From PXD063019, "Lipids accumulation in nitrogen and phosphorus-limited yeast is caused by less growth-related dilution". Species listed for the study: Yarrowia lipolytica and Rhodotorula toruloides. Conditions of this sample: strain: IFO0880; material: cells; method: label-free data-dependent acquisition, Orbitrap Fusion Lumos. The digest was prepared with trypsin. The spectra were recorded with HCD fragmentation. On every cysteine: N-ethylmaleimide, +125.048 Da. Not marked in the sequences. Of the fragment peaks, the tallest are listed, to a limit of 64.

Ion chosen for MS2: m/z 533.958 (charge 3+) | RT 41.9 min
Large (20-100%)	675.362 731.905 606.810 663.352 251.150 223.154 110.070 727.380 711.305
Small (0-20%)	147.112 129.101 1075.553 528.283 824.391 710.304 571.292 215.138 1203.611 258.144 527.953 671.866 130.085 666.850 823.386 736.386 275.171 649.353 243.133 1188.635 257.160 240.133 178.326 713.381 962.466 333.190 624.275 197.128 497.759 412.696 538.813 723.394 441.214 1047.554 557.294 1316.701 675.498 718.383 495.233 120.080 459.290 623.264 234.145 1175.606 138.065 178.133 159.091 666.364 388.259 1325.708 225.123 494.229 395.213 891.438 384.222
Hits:
  HLGSENSRLFALQK [99%]
Chemical formula: C70H114N22O21
Calculated mass: 1598.8529 Da
Peak assignments:
y12++: 675.362
y13++: 731.905
b11++: 606.810
b12++: 663.352
b2: 251.150
a2: 223.154
H immonium: 110.070
b13++: 727.380
y1: 147.112
y1-H2O: 129.101
prec-NH3+++: 528.283
b10++: 571.292
y2-NH3: 258.144
prec-H2O+++: 527.953
y1-NH3: 130.085
y12-NH3++: 666.850
y2: 275.171
y10-NH3: 1188.635
y2-H2O: 257.160
b9++: 497.759
y9++: 538.813
y13-NH3++: 723.394
b8++: 441.214
b13-H2O++: 718.383
F immonium: 120.080
y4: 459.290
y12-H2O++: 666.364
y3: 388.259
b12: 1325.708